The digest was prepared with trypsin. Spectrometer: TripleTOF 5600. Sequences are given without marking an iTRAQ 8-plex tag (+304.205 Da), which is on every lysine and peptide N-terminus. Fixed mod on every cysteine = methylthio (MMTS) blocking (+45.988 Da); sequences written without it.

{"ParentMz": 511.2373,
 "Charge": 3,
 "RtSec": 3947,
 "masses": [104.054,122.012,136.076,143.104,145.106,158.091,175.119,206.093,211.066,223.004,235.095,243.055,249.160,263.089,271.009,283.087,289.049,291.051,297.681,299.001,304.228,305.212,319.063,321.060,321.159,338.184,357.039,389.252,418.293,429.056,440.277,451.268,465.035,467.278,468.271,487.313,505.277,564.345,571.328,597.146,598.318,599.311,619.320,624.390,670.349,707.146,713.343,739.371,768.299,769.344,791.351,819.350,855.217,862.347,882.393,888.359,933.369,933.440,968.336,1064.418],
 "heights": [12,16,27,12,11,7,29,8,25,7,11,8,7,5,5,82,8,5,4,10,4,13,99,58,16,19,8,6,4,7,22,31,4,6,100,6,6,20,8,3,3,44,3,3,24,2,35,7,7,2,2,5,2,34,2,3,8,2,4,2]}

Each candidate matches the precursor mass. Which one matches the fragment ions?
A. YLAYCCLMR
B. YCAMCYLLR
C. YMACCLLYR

Option C, YMACCLLYR. Totals of matched b and y ions: 3 for A, 7 for B and 13 for C.

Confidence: 0.99
Fragment ions: 175.119 [y1], 338.184 [y2], 451.268 [y3], 564.345 [y4], 713.343 [y5], 862.347 [y6], 933.369 [y7], 1064.418 [y8], 468.271 [b1], 599.311 [b2], 670.349 [b3], 819.350 [b4], 968.336 [b5], 158.091 [y1-NH3], 321.159 [y2-NH3], 440.277 [a1], 571.328 [a2], 791.351 [a4], 263.089 [int. CL], 299.001 [int. CC], 104.054 [immonium M], 136.076 [immonium Y], 305.212 [whole tag]